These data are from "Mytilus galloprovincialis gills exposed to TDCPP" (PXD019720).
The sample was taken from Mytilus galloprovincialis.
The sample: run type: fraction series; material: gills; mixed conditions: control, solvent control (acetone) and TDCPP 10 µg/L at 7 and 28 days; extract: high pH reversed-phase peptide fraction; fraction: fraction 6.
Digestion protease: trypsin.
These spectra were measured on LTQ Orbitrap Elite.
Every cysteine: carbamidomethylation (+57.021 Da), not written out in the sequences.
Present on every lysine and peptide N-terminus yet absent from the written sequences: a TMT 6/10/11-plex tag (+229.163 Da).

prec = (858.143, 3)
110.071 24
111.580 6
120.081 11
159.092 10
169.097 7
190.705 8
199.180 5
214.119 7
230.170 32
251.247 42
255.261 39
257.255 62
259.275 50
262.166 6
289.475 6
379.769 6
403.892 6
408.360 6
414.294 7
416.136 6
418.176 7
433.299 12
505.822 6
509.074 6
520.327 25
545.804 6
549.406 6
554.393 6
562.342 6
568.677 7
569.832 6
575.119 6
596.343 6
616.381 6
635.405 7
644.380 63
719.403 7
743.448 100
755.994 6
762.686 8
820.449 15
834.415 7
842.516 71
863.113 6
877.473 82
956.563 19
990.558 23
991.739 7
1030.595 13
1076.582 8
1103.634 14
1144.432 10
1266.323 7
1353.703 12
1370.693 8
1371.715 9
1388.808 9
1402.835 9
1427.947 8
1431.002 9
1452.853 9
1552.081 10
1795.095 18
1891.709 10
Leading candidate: AITEVVNANDGGVLIGNWSGK [near certain]
Mods: only the fixed ones
Formula: C108[13C]8H188N28[15N]2O35
Monoisotopic mass: 2571.4062 Da
Bonds covered: 12 of 20
Protein's organism: Mytilus galloprovincialis
Observed mass: 2571.407 Da
Peaks accounted for: 159.092 [immonium W], 214.119 [int(VN)], 230.170 [whole tag], 414.294 [b2], 433.299 [y2], 520.327 [y3], 616.381 [a4], 644.380 [b4], 743.448 [b5], 820.449 [y5], 842.516 [b6], 877.473 [y6], 956.563 [b7], 990.558 [y7], 1103.634 [y8], 1353.703 [b12-NH3], 1370.693 [b12]